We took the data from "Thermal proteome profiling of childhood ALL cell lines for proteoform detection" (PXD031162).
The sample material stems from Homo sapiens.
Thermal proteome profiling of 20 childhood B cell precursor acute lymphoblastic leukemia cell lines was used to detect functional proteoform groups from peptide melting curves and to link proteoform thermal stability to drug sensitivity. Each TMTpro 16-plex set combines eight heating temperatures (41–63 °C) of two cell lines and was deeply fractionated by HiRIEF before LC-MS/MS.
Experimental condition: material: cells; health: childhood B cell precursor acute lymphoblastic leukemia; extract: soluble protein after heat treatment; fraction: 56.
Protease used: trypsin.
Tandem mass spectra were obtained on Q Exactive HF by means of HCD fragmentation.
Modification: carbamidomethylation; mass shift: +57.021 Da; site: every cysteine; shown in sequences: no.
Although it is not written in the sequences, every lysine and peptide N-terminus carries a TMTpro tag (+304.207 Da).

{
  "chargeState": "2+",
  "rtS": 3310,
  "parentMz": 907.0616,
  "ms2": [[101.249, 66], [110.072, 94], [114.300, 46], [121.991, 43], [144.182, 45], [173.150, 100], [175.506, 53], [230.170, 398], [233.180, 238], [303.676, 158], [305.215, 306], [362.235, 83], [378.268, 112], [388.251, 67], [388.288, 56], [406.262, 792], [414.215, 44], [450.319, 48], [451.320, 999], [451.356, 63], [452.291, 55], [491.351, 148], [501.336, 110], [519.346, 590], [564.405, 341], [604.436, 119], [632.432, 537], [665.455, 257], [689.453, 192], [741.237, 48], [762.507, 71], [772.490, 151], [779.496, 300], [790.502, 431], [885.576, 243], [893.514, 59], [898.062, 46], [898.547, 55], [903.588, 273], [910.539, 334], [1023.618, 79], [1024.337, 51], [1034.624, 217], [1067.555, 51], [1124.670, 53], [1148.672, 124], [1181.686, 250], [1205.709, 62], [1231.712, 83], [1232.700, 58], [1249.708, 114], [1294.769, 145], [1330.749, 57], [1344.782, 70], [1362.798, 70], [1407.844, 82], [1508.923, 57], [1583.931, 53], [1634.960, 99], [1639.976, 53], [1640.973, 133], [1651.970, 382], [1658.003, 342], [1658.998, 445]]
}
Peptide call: TILGTIMNTIK
Estimated confidence: confident
Modified residues: only the fixed ones | Formula: C69[13C]14H147N15[15N]4O22S | Error: +2.6 ppm | Matched intensity: 69% | Cleavages seen: 10 of 10 | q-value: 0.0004 | From protein: FK506-binding protein 15 (FKBP15, Q5T1M5) | Residues: 912-922 | Organism: Homo sapiens | Measured neutral mass: 1812.109 Da | Stretches of unproven order: none
Peak identities: 305.215 [tag ion] | 378.268 [a_1] | 406.262 [b_1] | 451.320 [y_1] | 491.351 [a_2] | 501.336 [b_2-H2O] | 519.346 [b_2] | 564.405 [y_2] | 604.436 [a_3] | 632.432 [b_3] | 665.455 [y_3] | 689.453 [b_4] | 762.507 [a_5] | 772.490 [b_5-H2O] | 779.496 [y_4] | 790.502 [b_5] | 885.576 [b_6-H2O] | 893.514 [y_5-NH3] | 898.062 [precursor-H2O²⁺] | 898.547 [precursor-NH3²⁺] | 903.588 [b_6] | 910.539 [y_5] | 1023.618 [y_6] | 1034.624 [b_7] | 1124.670 [y_7] | 1148.672 [b_8] | 1181.686 [y_8] | 1231.712 [b_9-H2O] | 1232.700 [b_9-NH3] | 1249.708 [b_9] | 1294.769 [y_9] | 1344.782 [b_10-H2O] | 1362.798 [b_10] | 1407.844 [y_10]